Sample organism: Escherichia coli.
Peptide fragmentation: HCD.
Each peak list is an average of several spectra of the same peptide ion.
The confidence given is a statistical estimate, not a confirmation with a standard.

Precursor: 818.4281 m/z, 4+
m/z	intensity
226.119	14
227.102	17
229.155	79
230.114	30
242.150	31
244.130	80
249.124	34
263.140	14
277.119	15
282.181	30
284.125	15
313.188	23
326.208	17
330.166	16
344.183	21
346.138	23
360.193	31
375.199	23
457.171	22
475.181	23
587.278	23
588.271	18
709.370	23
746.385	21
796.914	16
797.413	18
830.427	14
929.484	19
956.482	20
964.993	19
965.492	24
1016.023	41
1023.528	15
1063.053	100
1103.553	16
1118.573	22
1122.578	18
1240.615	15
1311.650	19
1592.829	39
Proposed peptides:
1. EFSEIVSLLQPVAGAHPAIAHFLQQPDAER [80%]
2. EFSEIVSLLQPVAGAHPAIAHFLQQPN(deam)AER [10%]
Peak assignments (best match): 226.119 is internal QP | 242.150 is internal LQ | 249.124 is a2 | 277.119 is b2 | 282.181 is internal PAI | 284.125 is internal PDA | 330.166 is internal SEI | 346.138 is b3-H2O | 375.199 is y3 | 475.181 is b4-H2O | 587.278 is y5 | 588.271 is b5-H2O | 796.914 is y14²⁺ | 797.413 is y14²⁺ isotope | 929.484 is y17²⁺ | 956.482 is y8 | 964.993 is y18²⁺ | 965.492 is y18²⁺ isotope | 1063.053 is y20²⁺ | 1103.553 is y9 | 1118.573 is y21-NH3²⁺ | 1240.615 is y10 | 1311.650 is y11 | 1592.829 is y14